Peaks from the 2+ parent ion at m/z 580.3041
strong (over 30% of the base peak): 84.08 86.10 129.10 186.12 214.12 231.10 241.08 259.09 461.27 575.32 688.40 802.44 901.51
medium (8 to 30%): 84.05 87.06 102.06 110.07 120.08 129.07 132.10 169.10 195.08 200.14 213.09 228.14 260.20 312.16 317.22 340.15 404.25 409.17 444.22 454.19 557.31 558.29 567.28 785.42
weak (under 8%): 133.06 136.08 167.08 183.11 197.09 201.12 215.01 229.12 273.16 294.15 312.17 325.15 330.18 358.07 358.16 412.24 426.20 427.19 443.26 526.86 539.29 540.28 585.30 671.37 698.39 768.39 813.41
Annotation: {"y1 +L": 132.10, "y2 +K": 260.20, "y3 +G": 317.22, "y4 +S": 404.25, "y5 +G": 461.27, "y6 +N": 575.32, "y7 +L": 688.40, "y8 +N": 802.44, "y9 +V": 901.51, "b2 +EE": 259.09, "b3 +V": 358.16, "y5-H2O": 443.26, "y6-H2O": 557.31, "y6-NH3": 558.29, "y7-NH3": 671.37, "y8-NH3": 785.42, "b2-H2O": 241.08, "b3-H2O": 340.15, "b4-H2O": 454.19, "b5-H2O": 567.28, "a1": 102.06, "a2": 231.10, "int GK": 186.12, "int NL-CO": 200.14, "int EV-CO": 201.12, "int VN": 214.12, "int NL": 228.14, "int EV": 229.12, "int SGK": 273.16, "int GSGK": 330.18, "imm E-H2O": 84.05, "imm K-NH3": 84.08, "imm L/I": 86.10, "imm N": 87.06}
Ranking: {"EEVNLNGSGKL": "confident, 99%"}
Precursor error: +4.8 ppm
Intensity explained: 73%
Bonds covered: 9 of 10
Source protein: T-complex protein 1 subunit delta (CCT4, P50991)
Residues: 363-373
Protein's organism: Homo sapiens
Precursor neutral mass: 1158.594 Da
Order not shown by the fragments: none

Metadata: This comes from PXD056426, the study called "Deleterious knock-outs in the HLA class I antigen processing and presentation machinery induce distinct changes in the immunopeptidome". In terms of species, the sample is from Homo sapiens. Experimental condition: strain: HAP1; material: cultured cells; extract: HLA class I immunopeptides (W6/32 immunoprecipitation). Was there a digestion step? No, the peptides were measured without protease treatment. The instrument was Q Exactive HF, and the fragmentation method was HCD.